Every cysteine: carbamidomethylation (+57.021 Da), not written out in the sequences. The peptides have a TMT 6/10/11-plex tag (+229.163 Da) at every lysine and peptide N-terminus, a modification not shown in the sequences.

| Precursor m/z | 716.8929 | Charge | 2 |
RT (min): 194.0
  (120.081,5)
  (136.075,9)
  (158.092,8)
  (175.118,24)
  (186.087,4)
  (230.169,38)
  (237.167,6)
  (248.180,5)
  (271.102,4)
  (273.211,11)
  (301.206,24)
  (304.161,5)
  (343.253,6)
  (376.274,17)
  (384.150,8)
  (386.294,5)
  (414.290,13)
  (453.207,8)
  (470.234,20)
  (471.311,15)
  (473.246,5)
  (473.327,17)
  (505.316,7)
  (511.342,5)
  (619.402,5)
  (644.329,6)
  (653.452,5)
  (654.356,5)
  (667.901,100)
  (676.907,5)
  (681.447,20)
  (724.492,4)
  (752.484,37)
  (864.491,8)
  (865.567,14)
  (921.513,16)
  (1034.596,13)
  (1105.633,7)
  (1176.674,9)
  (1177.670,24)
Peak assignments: 175.118 is y1, 304.161 is y2, 301.206 is b1, 414.290 is b2, 471.311 is b3, 681.447 is b5, 752.484 is b6, 865.567 is b7, 158.092 is y1-NH3, 470.234 is y4-H3PO4, 654.356 is y6-H3PO4, 864.491 is y8-H3PO4, 921.513 is y9-H3PO4, 1034.596 is y10-H3PO4, 273.211 is a1, 386.294 is a2, 653.452 is a5, 724.492 is a6, 667.901 is parent-H3PO4^2, 230.169 is intact tag
ID: ALGPLAIPS(+79.97)ER
Confidence: 99%
Theoretical neutral mass: 1431.7690 Da | Precursor mass error: +1.6 ppm | Backbone bonds with an ion: 8 of 10 | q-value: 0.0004 | From protein: Uncharacterized protein (CHLRE_08g369250v5, A0A2K3DH26) | Observed mass: 1431.771 Da

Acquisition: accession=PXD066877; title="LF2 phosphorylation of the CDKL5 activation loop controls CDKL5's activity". The sample material stems from Chlamydomonas reinhardtii. For digestion, trypsin was used. Precursor fragmentation: HCD.